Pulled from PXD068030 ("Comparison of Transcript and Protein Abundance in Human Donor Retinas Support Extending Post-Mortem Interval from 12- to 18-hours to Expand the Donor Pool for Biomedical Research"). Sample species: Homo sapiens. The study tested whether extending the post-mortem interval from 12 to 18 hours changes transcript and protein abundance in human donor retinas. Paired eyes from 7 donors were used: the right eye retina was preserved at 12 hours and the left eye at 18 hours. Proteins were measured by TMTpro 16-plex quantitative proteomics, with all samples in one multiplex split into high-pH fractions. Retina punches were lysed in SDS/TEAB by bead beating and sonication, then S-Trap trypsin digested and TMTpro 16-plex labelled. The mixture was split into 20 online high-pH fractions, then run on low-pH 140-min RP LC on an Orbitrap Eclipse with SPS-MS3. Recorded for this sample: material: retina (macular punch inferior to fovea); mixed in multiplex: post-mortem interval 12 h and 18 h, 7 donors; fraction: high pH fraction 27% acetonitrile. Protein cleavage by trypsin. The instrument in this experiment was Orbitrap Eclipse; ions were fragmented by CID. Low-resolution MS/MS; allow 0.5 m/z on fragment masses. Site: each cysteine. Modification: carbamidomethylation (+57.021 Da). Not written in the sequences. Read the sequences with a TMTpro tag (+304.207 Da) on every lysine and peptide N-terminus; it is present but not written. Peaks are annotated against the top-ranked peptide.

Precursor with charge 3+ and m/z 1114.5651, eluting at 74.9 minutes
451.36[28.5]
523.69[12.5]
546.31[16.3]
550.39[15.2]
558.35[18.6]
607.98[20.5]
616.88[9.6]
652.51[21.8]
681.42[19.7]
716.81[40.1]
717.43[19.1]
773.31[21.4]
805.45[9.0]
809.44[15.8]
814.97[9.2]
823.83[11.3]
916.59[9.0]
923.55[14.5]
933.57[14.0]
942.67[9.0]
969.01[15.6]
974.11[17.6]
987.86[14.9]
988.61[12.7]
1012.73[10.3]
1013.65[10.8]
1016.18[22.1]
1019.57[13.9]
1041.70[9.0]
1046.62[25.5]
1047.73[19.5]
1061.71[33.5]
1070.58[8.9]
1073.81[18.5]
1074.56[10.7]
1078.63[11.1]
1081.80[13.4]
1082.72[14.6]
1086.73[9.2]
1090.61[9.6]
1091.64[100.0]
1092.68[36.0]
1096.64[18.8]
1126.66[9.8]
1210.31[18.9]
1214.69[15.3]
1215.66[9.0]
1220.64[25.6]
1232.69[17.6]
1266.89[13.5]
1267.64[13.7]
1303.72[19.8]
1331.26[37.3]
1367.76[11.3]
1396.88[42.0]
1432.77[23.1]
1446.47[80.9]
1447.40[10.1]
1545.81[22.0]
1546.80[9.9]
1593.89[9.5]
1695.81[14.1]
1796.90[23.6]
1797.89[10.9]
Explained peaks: 451.36 (y1 +K); 550.39 (y2 +V); 681.42 (y3 +M); 809.44 (y4 +Q); 923.55 (y5 +N); 1091.64 (y7 +PA); 546.31 (y7^2); 1220.64 (y8 +E); 1367.76 (y9 +F); 1695.81 (y12 +N(-17.03)AC); 1796.90 (y13 +T); 805.45 (b4); 933.57 (b5 +Q); 1046.62 (b6 +L); 1232.69 (b8 +SV); 616.88 (b8^2); 1303.72 (b9 +A); 652.51 (b9^2); 1432.77 (b10 +E); 716.81 (b10^2); 1545.81 (b11 +I); 823.83 (b12^2 +T); 987.86 (b15^2 +N(-17.03)AC); 1061.71 (b16^2 +F); 1210.31 (b19^2 +EPA); 1331.26 (b21^2 +NQ); 1396.88 (b22^2 +M); 1446.47 (b23^2 +V); 1214.69 (b8-18); 814.97 (b12-18^2); 1047.73 (b6 iso1); 1092.68 (y7 iso1); 1546.80 (b11 iso1); 1797.89 (y13 iso1)
Best hit: AYHEQLSVAEITN(-17.03)ACFEPANQMVK
Posterior probability: 75%
Measured neutral mass: 3340.673 Da